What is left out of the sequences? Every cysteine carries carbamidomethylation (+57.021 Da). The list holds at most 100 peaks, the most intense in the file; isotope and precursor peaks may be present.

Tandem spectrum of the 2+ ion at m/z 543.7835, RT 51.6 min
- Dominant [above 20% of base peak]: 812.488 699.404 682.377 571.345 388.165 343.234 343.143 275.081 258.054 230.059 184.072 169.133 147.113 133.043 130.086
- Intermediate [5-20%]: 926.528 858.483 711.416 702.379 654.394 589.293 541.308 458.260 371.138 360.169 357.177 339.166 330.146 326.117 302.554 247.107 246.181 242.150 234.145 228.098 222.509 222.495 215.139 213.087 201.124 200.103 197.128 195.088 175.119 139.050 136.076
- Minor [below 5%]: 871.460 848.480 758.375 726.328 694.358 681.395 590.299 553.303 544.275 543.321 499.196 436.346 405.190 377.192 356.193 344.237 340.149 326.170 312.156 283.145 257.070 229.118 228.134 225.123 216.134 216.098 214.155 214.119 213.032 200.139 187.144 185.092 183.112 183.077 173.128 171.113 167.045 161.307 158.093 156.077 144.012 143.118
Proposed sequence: CNIQIDPVK, confident
Formula: C46H79N13O15S
Calculated mass: 1085.5539 Da
Cleavages seen: 8 of 8
Protein: Phosphate carrier protein, mitochondrial (KK1_043946, A0A151QXR7)
Location: 81-89
Residues whose order the peaks leave open: none
Fragment assignments:
  147.113 y1
  246.181 y2
  343.234 y3
  458.260 y4
  571.345 y5
  699.404 y6
  812.488 y7
  926.528 y8
  275.081 b2
  388.165 b3
  130.086 y1-NH3
  681.395 y6-H2O
  682.377 y6-NH3
  257.070 b2-H2O
  258.054 b2-NH3
  371.138 b3-NH3
  499.196 b4-NH3
  726.328 b6-H2O
  133.043 a1
  360.169 a3
  169.133 internal-PV-CO
  185.092 internal-DP-CO
  197.128 internal-PV
  200.139 internal-NI-CO
  201.124 internal-ID-CO
  213.087 internal-DP
  214.155 internal-IQ-CO
  228.134 internal-NI
  229.118 internal-ID
  242.150 internal-IQ
  312.156 internal-DPV
  326.170 internal-IDP
  356.193 internal-NIQ
  357.177 internal-QID
  344.237 y3 13C

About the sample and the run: The specimen is from Cajanus cajan. Proteins were proteolysed with trypsin. Instrument | Q Exactive HF.